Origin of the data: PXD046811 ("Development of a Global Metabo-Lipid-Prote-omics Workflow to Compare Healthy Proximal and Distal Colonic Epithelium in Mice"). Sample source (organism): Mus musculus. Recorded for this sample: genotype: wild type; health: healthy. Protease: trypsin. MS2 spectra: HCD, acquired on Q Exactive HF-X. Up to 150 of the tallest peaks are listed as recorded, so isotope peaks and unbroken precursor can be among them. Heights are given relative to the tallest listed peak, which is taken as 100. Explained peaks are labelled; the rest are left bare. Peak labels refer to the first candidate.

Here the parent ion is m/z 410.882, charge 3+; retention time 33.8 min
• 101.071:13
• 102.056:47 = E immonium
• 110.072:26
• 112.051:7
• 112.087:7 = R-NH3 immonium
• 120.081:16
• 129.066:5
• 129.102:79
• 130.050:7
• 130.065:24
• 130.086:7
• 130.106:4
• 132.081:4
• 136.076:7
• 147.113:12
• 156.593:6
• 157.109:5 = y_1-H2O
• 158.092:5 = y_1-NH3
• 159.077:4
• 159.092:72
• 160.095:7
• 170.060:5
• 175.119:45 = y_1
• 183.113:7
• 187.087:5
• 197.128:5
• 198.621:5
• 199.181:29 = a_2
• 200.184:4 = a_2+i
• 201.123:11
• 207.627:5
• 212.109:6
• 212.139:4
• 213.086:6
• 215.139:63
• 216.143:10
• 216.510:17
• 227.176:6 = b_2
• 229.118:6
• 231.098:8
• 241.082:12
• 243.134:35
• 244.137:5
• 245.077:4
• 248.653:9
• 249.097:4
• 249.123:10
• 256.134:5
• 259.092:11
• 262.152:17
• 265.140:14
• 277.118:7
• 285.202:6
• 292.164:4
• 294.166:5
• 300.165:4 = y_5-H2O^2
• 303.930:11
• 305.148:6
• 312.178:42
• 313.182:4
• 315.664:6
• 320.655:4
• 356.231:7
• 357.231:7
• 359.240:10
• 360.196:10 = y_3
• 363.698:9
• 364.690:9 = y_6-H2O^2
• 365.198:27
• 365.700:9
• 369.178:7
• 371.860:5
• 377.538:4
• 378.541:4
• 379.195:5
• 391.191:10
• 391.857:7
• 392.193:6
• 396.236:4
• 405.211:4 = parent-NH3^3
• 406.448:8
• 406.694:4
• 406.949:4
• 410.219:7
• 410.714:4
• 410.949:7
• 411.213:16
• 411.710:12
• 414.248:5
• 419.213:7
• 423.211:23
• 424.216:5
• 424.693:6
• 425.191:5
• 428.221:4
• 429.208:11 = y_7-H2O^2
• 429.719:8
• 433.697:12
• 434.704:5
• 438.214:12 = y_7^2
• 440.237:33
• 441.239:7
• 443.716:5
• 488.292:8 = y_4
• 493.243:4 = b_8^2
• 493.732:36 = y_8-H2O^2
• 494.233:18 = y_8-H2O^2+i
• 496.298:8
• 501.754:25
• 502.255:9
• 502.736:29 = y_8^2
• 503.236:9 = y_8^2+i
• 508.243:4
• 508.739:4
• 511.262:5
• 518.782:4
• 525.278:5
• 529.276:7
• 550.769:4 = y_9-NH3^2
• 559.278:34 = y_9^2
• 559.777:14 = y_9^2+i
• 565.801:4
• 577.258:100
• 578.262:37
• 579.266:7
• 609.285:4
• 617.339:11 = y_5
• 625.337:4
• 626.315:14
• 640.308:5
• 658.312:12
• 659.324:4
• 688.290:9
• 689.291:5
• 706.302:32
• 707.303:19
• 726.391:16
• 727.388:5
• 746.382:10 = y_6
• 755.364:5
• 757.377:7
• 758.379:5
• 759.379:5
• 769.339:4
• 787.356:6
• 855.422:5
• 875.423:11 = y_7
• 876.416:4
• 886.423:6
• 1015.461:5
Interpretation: LLEEEEKNAR (0.99)
Modifications: none
Molecular formula: C51H87N15O20
Backbone bonds with an ion: 9 of 9
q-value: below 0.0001
Source protein: Cytospin-B (Specc1, Q5SXY1)
Precursor neutral mass: 1229.624 Da
Looks chimeric with: RKEDEVEEWQHR, 4+, precursor 410.95. Ions: b_2 285.202, y_2 312.178, b_3 414.248, y_3 440.237, b_4 529.276, y_4 626.315, b_5 658.312, y_5 755.364, b_7 886.423